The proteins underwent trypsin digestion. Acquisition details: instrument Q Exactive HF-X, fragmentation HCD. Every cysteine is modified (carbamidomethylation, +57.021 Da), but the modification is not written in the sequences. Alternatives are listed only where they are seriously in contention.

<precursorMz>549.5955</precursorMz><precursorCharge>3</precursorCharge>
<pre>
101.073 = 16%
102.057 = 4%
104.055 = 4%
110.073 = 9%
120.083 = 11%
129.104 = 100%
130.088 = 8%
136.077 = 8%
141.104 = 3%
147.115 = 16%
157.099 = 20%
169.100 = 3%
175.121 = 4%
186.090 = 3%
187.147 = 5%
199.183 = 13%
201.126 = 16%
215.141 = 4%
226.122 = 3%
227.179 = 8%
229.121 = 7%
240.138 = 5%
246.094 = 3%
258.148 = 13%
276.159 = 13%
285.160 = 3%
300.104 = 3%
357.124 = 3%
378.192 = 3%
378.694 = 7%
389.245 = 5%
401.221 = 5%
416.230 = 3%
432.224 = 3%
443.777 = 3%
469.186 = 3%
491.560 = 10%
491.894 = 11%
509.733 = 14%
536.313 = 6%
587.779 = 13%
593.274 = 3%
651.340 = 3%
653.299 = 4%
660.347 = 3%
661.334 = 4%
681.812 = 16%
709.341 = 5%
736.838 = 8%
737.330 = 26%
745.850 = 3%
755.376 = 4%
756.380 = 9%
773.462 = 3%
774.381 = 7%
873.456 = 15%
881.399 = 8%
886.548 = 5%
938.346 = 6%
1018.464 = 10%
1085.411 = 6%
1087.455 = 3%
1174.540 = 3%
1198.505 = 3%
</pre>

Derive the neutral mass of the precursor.
The expression (m/z − 1.00728) × 3 evaluates to 1645.765 Da.

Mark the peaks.
immonium Q at 101.073 | immonium E at 102.057 | immonium M at 104.055 | immonium H at 110.073 | immonium F at 120.083 | a2 at 129.104 | y1-NH3 at 130.088 | y1 at 147.115 | b2 at 157.099 | int(QG) at 186.090 | int(GMG) at 246.094 | y2-H2O at 258.148 | y2 at 276.159 | b3 at 285.160 | y3 at 389.245 | y8²⁺ at 509.733 | y4 at 536.313 | y10²⁺ at 587.779 | y5 at 651.340 | y11²⁺ at 653.299 | y12²⁺ at 681.812 | y13-H2O²⁺ at 736.838 | y13-NH3²⁺ at 737.330 | y13²⁺ at 745.850 | b9 at 881.399 | y8 at 1018.464 | y10 at 1174.540

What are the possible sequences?
GVQGMGVHDDDFIEK
Certainty: near certain

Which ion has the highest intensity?
m/z 129.104 corresponds to a2, i.e. the first 2 residues (GV), charge 1+, minus CO.

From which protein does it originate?
DNA gyrase subunit A (gyrA, A0AAW9K1X2, Carnobacterium maltaromaticum), residues 533 to 547.

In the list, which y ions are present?
y1, y2, y3, y4, y5, y8, y10, y11, y12 and y13.